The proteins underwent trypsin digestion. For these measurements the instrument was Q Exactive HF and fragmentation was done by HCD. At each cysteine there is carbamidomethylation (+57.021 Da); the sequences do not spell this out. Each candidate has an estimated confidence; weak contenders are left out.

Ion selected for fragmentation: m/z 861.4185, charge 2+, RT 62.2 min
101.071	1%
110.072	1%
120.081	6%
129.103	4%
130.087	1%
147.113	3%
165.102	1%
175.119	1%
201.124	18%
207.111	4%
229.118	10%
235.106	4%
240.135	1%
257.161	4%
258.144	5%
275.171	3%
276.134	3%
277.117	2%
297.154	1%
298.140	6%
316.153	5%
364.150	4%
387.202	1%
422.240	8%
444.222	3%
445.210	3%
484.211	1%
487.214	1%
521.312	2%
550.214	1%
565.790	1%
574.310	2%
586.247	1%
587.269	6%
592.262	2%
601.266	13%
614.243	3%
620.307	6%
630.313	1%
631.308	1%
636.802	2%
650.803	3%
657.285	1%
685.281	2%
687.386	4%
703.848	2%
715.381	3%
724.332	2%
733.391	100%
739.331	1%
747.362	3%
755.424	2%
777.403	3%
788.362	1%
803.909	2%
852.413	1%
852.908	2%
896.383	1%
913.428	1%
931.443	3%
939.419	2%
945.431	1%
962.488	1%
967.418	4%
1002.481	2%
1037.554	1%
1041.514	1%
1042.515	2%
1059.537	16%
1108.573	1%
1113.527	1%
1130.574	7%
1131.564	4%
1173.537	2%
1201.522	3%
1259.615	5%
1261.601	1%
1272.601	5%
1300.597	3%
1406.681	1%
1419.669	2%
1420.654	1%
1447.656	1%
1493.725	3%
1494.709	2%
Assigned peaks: 201.124 (a2); 601.266 (b11++); 229.118 (b2); 422.240 (y3); 120.081 (imm(F)); 298.140 (b3-H2O); 316.153 (b3); 1259.615 (y11); 1272.601 (a12); 258.144 (y2-NH3); 967.418 (b9); 129.103 (y1-H2O); 257.161 (y2-H2O); 650.803 (b12++); 614.243 (b5); 1201.522 (b11); 747.362 (y13++); 445.210 (b4-H2O); 147.113 (y1); 275.171 (y2); 1493.725 (y13); 1300.597 (b12); 521.312 (y4); 939.419 (a9); 852.908 (p-NH3++); 1419.669 (a13); 592.262 (b11-H2O++); 755.424 (y6); 1173.537 (a11); 685.281 (b6); 703.848 (y12++); 803.909 (y14++); 724.332 (b13++); 130.087 (y1-NH3); 788.362 (b14++); 1406.681 (y12); 110.072 (imm(H)); 630.313 (y11++); 657.285 (a6); 852.413 (p-H2O++); 1037.554 (y9); 586.247 (a5); 1108.573 (y10); 896.383 (b8); 1447.656 (b13); 101.071 (imm(Q))
Candidates:
1) DISFEAPNAPHVFQK with a sodium ion in place of a proton (+21.982 Da); the site is not settled 90%